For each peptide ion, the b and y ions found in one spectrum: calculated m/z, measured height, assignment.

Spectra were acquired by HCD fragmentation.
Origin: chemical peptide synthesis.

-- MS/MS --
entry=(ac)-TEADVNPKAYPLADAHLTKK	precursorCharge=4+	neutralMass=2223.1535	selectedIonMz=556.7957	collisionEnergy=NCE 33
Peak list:
m/z: 147.1128; rel_int: 37; label: y1
m/z: 273.1081; rel_int: 5; label: b2
m/z: 275.2078; rel_int: 15; label: y2
m/z: 313.7029; rel_int: 13; label: y5^2
m/z: 349.2214; rel_int: 41; label: y6^2
m/z: 365.2170; rel_int: 13; label: y10^3
m/z: 376.2554; rel_int: 27; label: y3
m/z: 406.7349; rel_int: 14; label: y7^2
m/z: 442.2534; rel_int: 25; label: y8^2
m/z: 485.9488; rel_int: 4; label: y13^3
m/z: 489.3395; rel_int: 28; label: y4
m/z: 498.7955; rel_int: 13; label: y9^2
m/z: 518.2997; rel_int: 29; label: y14^3
m/z: 547.3218; rel_int: 100; label: y10^2
m/z: 556.3140; rel_int: 28; label: y15^3
m/z: 589.3369; rel_int: 26; label: y16^3
m/z: 626.3984; rel_int: 21; label: y5
m/z: 627.6791; rel_int: 38; label: y17^3
m/z: 628.8535; rel_int: 16; label: y11^2
m/z: 651.3582; rel_int: 52; label: y18^3
m/z: 664.3721; rel_int: 19; label: y12^2
m/z: 694.3724; rel_int: 17; label: y19^3
m/z: 697.4355; rel_int: 21; label: y6
m/z: 728.4196; rel_int: 18; label: y13^2
m/z: 776.9459; rel_int: 55; label: y14^2
m/z: 812.4625; rel_int: 41; label: y7
m/z: 833.9674; rel_int: 13; label: y15^2
m/z: 883.4996; rel_int: 80; label: y8
m/z: 941.0151; rel_int: 13; label: y17^2
m/z: 996.5837; rel_int: 20; label: y9
m/z: 1093.6365; rel_int: 41; label: y10
m/z: 1256.6997; rel_int: 6; label: y11
m/z: 1327.7368; rel_int: 10; label: y12

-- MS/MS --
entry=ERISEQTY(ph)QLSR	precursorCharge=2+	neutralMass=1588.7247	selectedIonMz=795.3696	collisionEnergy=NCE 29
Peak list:
m/z: 175.1190; rel_int: 57; label: y1
m/z: 262.1510; rel_int: 39; label: y2
m/z: 286.1510; rel_int: 47; label: b2
m/z: 375.2350; rel_int: 16; label: y3
m/z: 399.2350; rel_int: 37; label: b3
m/z: 486.2671; rel_int: 10; label: b4
m/z: 503.2936; rel_int: 10; label: y4
m/z: 615.3097; rel_int: 36; label: b5
m/z: 730.8483; rel_int: 100; label: y11^2
m/z: 743.3682; rel_int: 14; label: b6
m/z: 847.3710; rel_int: 29; label: y6
m/z: 1087.4456; rel_int: 11; label: b8
m/z: 1104.4722; rel_int: 11; label: y8
m/z: 1191.5042; rel_int: 64; label: y9
m/z: 1304.5883; rel_int: 35; label: y10
m/z: 1328.5883; rel_int: 13; label: b10

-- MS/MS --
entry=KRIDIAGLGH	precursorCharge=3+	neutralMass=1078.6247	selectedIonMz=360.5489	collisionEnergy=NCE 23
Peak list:
m/z: 156.0768; rel_int: 34; label: y1
m/z: 192.1055; rel_int: 3; label: y4^2
m/z: 213.0982; rel_int: 31; label: y2
m/z: 227.6241; rel_int: 17; label: y5^2
m/z: 257.1608; rel_int: 35; label: b4^2
m/z: 284.1661; rel_int: 3; label: y6^2
m/z: 313.7029; rel_int: 13; label: b5^2
m/z: 326.1823; rel_int: 11; label: y3
m/z: 349.2214; rel_int: 11; label: b6^2
m/z: 377.7321; rel_int: 2; label: b7^2
m/z: 383.2037; rel_int: 100; label: y4
m/z: 398.2874; rel_int: 2; label: b3
m/z: 434.2742; rel_int: 2; label: b8^2
m/z: 454.2408; rel_int: 62; label: y5
m/z: 462.7849; rel_int: 3; label: b9^2
m/z: 476.2722; rel_int: 7; label: y9^2
m/z: 513.3143; rel_int: 28; label: b4
m/z: 567.3250; rel_int: 10; label: y6
m/z: 626.3984; rel_int: 10; label: b5
m/z: 697.4355; rel_int: 2; label: b6
m/z: 754.4570; rel_int: 3; label: b7

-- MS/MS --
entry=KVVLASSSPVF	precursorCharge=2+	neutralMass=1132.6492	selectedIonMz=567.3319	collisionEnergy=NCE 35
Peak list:
m/z: 166.0863; rel_int: 100; label: y1
m/z: 228.1707; rel_int: 2; label: b2
m/z: 265.1547; rel_int: 8; label: y2
m/z: 299.6998; rel_int: 8; label: b6^2
m/z: 327.2391; rel_int: 11; label: b3
m/z: 362.2074; rel_int: 33; label: y3
m/z: 386.7318; rel_int: 1; label: b8^2
m/z: 435.2582; rel_int: 1; label: b9^2
m/z: 440.3231; rel_int: 11; label: b4
m/z: 449.2395; rel_int: 5; label: y4
m/z: 511.3603; rel_int: 28; label: b5
m/z: 598.3923; rel_int: 14; label: b6
m/z: 685.4243; rel_int: 11; label: b7
m/z: 772.4564; rel_int: 87; label: b8
m/z: 869.5091; rel_int: 7; label: b9
m/z: 968.5775; rel_int: 24; label: b10

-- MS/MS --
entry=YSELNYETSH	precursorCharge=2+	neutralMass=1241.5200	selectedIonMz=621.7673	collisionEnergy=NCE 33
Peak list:
m/z: 156.0768; rel_int: 97; label: y1
m/z: 243.1088; rel_int: 68; label: y2
m/z: 251.1026; rel_int: 59; label: b2
m/z: 344.1565; rel_int: 87; label: y3
m/z: 380.1452; rel_int: 33; label: b3
m/z: 473.1991; rel_int: 56; label: y4
m/z: 493.2293; rel_int: 5; label: b4
m/z: 540.2357; rel_int: 6; label: y9^2
m/z: 607.2722; rel_int: 6; label: b5
m/z: 636.2624; rel_int: 76; label: y5
m/z: 750.3053; rel_int: 100; label: y6
m/z: 863.3893; rel_int: 74; label: y7
m/z: 992.4319; rel_int: 49; label: y8
m/z: 1079.4640; rel_int: 59; label: y9

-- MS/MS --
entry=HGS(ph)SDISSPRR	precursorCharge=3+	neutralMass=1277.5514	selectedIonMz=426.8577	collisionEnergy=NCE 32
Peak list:
m/z: 175.1190; rel_int: 25; label: y1
m/z: 195.0876; rel_int: 28; label: b2
m/z: 214.6400; rel_int: 5; label: y3^2
m/z: 258.1561; rel_int: 7; label: y4^2
m/z: 301.6721; rel_int: 10; label: y5^2
m/z: 358.2141; rel_int: 100; label: y6^2
m/z: 415.7276; rel_int: 10; label: y7^2
m/z: 428.2728; rel_int: 5; label: y3
m/z: 515.3049; rel_int: 7; label: y4
m/z: 564.1450; rel_int: 10; label: b5
m/z: 602.3369; rel_int: 10; label: y5

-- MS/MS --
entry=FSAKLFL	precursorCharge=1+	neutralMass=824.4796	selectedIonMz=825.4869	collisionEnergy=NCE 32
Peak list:
m/z: 235.1077; rel_int: 12; label: b2
m/z: 279.1703; rel_int: 5; label: y2
m/z: 306.1448; rel_int: 6; label: b3
m/z: 434.2398; rel_int: 40; label: b4
m/z: 520.3494; rel_int: 13; label: y4
m/z: 547.3239; rel_int: 100; label: b5
m/z: 591.3865; rel_int: 5; label: y5
m/z: 694.3923; rel_int: 35; label: b6

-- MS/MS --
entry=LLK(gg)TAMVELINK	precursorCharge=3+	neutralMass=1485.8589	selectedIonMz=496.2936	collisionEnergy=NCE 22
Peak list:
m/z: 147.1128; rel_int: 11; label: y1
m/z: 227.1754; rel_int: 35; label: b2
m/z: 261.1557; rel_int: 21; label: y2
m/z: 308.6869; rel_int: 4; label: y5^2
m/z: 321.2027; rel_int: 6; label: b5^2
m/z: 358.2211; rel_int: 34; label: y6^2
m/z: 374.2398; rel_int: 26; label: y3
m/z: 386.7229; rel_int: 15; label: b6^2
m/z: 423.7413; rel_int: 15; label: y7^2
m/z: 436.2571; rel_int: 14; label: b7^2
m/z: 469.3133; rel_int: 4; label: b3
m/z: 487.3239; rel_int: 45; label: y4
m/z: 500.7784; rel_int: 16; label: b8^2
m/z: 557.3204; rel_int: 4; label: b9^2
m/z: 616.3665; rel_int: 100; label: y5
m/z: 630.8527; rel_int: 61; label: y10^2
m/z: 641.3981; rel_int: 25; label: b5
m/z: 687.3947; rel_int: 27; label: y11^2
m/z: 715.4349; rel_int: 62; label: y6
m/z: 772.4386; rel_int: 73; label: b6
m/z: 846.4753; rel_int: 15; label: y7
m/z: 871.5070; rel_int: 15; label: b7
m/z: 1000.5496; rel_int: 15; label: b8

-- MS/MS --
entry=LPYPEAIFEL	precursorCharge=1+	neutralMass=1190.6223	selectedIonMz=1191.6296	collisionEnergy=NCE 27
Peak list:
m/z: 211.1441; rel_int: 12; label: b2
m/z: 374.2074; rel_int: 15; label: b3
m/z: 600.3028; rel_int: 21; label: b5
m/z: 671.3399; rel_int: 100; label: b6
m/z: 784.4240; rel_int: 79; label: b7
m/z: 931.4924; rel_int: 32; label: b8
m/z: 981.4928; rel_int: 19; label: y8
m/z: 1060.5350; rel_int: 44; label: b9
m/z: 1078.5455; rel_int: 19; label: y9